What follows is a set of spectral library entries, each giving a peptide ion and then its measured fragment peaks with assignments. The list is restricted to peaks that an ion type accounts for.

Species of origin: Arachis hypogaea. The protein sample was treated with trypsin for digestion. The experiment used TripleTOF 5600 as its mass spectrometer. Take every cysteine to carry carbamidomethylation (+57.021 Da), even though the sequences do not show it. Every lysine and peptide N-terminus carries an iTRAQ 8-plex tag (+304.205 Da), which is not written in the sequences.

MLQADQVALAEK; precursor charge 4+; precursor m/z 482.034
863.4462,"9.7" b5
835.5265,"11.9" y5
764.4830,"13.4" y4
677.4034,"23.2" b3
651.4059,"21.9" y3
580.3530,"19.5" y2
562.3583,"12.2" y2-H2O
549.3370,"19.5" b2
451.3188,"43.9" y1
436.2518,"100.0" b1
408.2581,"12.0" a1
374.2344,"9.6" y4-NH3(2+)
315.1296,"16.9" QAD internal
Est. probability: 99%

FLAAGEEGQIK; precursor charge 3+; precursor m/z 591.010
764.4608,"25.9" b5
749.4714,"11.7" y4
731.4700,"15.6" y4-H2O
707.4335,"31.0" b4
636.3958,"49.7" b3
618.3901,"18.4" b3-H2O
565.3674,"43.9" b2
564.4016,"43.8" y2
537.3778,"20.9" a2
452.2789,"48.6" b1
451.3165,"100.0" y1
424.2836,"24.0" a1
305.2112,"31.0" tag ion
102.0548,"14.2" imm(E)
Est. probability: 99%

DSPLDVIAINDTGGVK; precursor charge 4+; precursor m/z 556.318
1115.6189,"8.3" b8
1044.5851,"4.9" b7
994.5440,"6.0" y7
931.5045,"38.3" b6
880.5093,"4.3" y6
832.4379,"100.0" b5
814.4221,"3.3" b5-H2O
765.4769,"6.5" y5
717.4146,"6.4" b4
664.4359,"13.5" y4
607.4012,"7.1" y3
604.3210,"6.6" b3
550.3875,"7.1" y2
507.2714,"63.4" b2
489.2607,"34.3" b2-H2O
479.2716,"11.4" a2
451.3183,"84.4" y1
420.2384,"58.3" b1
413.1999,"4.0" SPLD internal
343.1600,"5.2" IND internal
331.1249,"5.2" NDT internal
326.1698,"20.3" PLD internal
305.2104,"10.3" tag ion
299.1718,"3.7" AIN internal
230.0766,"8.2" ND internal
228.1346,"5.2" IN internal
215.1035,"7.3" DV internal
187.1073,"5.2" DV-CO internal
185.1264,"10.4" IA internal
157.1317,"15.0" IA-CO internal
Est. probability: 99%

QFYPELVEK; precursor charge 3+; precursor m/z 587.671
969.5089,"19.2" b5
792.5153,"7.4" y4
743.4100,"39.4" b3
715.4026,"19.3" a3
679.4366,"13.1" y3
580.3563,"79.8" y2
580.3340,"82.4" b2
562.3538,"9.7" y2-H2O
562.3321,"9.6" b2-H2O
552.3403,"21.0" a2
452.2744,"7.5" y5-H2O(2+)
451.3167,"62.2" y1
433.2695,"100.0" b1
405.2813,"15.8" a1
229.1181,"7.4" VE internal
201.1254,"12.3" VE-CO internal
136.0740,"57.5" imm(Y)
Est. probability: 99%

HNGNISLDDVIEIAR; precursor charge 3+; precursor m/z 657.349
1243.6770,"36.9" y11
1130.5854,"40.3" y10
1043.5725,"55.9" y9
930.4977,"82.9" y8
815.4548,"25.0" y7
682.4069,"25.1" y6-H2O
601.3630,"37.4" y5
557.2938,"25.0" y10-NH3(2+)
488.2749,"29.9" y4
442.2710,"57.6" b1
359.2392,"31.1" y3
305.2080,"63.7" tag ion
246.1519,"24.2" y2
175.1150,"100.0" y1
158.0912,"26.4" y1-NH3
110.0687,"83.0" imm(H)
Est. probability: 99%